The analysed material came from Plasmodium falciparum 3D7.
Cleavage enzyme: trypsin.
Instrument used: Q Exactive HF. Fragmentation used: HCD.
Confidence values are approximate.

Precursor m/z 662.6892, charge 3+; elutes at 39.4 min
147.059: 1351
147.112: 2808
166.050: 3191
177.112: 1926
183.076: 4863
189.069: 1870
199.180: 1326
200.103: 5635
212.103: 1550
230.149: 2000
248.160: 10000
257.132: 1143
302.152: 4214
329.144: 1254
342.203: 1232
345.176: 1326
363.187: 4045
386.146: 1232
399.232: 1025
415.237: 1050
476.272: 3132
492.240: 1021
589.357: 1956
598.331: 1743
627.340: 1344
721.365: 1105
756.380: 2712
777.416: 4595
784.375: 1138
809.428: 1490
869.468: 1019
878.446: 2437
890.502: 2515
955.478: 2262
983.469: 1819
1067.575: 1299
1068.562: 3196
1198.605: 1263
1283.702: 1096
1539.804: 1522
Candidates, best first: {"AQELRPNC(+71.04)LLGMLLDTK": 0.90}
Modified residues: propionamide on C8; Calculated mass: 1985.0438 Da; Mass error: +1.0 ppm; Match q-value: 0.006
Fragment assignments:
147.059: 1351 (unknown)
147.112: 2808 (y1)
166.050: 3191 (unknown)
177.112: 1926 (unknown)
183.076: 4863 (b2-NH3)
189.069: 1870 (internal GM)
199.180: 1326 (unknown)
200.103: 5635 (b2)
212.103: 1550 (internal PN)
230.149: 2000 (y2-H2O)
248.160: 10000 (y2)
257.132: 1143 (unknown)
302.152: 4214 (internal LGM)
329.144: 1254 (b3)
342.203: 1232 (internal LLD)
345.176: 1326 (y3-H2O)
363.187: 4045 (y3)
386.146: 1232 (internal PNC(+71.04))
399.232: 1025 (internal ELR)
415.237: 1050 (internal LLGM)
476.272: 3132 (y4)
492.240: 1021 (b8 2+)
589.357: 1956 (y5)
598.331: 1743 (b5)
627.340: 1344 (unknown)
721.365: 1105 (unknown)
756.380: 2712 (unknown)
777.416: 4595 (y7)
784.375: 1138 (unknown)
809.428: 1490 (b7)
869.468: 1019 (unknown)
878.446: 2437 (unknown)
890.502: 2515 (y8)
955.478: 2262 (a8)
983.469: 1819 (b8)
1067.575: 1299 (unknown)
1068.562: 3196 (unknown)
1198.605: 1263 (unknown)
1283.702: 1096 (unknown)
1539.804: 1522 (unknown)